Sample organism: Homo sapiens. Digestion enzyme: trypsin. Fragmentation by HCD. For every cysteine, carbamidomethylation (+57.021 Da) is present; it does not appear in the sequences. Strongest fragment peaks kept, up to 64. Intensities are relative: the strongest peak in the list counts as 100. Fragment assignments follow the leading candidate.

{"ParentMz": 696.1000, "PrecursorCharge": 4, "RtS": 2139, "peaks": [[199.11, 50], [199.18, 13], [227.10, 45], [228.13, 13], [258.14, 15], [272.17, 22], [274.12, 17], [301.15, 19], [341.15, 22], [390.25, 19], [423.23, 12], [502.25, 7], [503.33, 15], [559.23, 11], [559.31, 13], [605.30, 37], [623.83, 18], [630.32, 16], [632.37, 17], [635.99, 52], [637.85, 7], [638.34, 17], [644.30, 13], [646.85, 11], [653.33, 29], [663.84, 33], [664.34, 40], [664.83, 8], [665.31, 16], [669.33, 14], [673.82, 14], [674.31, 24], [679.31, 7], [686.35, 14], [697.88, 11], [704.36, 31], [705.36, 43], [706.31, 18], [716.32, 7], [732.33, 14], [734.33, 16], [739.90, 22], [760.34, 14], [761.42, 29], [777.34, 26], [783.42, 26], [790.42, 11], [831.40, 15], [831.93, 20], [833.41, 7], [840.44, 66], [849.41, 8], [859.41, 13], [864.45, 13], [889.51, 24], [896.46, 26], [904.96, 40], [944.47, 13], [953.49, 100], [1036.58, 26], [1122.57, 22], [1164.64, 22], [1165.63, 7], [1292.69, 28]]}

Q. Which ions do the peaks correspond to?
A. 390.25 y3, 503.33 y4, 632.37 y5, 761.42 y6, 889.51 y7, 1036.58 y8, 1164.64 y9, 1292.69 y10, 646.85 y10^2, 739.90 y12^2, 783.42 y13^2, 840.44 y14^2, 904.96 y15^2, 953.49 y16^2, 635.99 y16^3, 301.15 b2, 559.23 b4, 777.34 b6, 637.85 y10-18^2, 638.34 y10-17^2, 831.93 y14-17^2, 944.47 y16-18^2, 199.11 PE-28 internal, 227.10 PE internal, 228.13 VQ internal, 258.14 KE internal, 341.15 PEN internal

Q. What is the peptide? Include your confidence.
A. (carb)-EKEEFAVPENSSVQQFKEEISKR - 0.99

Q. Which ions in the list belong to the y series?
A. y3, y4, y5, y6, y7, y8, y9, y10, y12, y13, y14, y15 and y16.

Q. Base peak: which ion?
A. m/z: 953.49 | Ion: y16^2 | Description: the last 16 residues (PENSSVQQFKEEISKR), charge 2+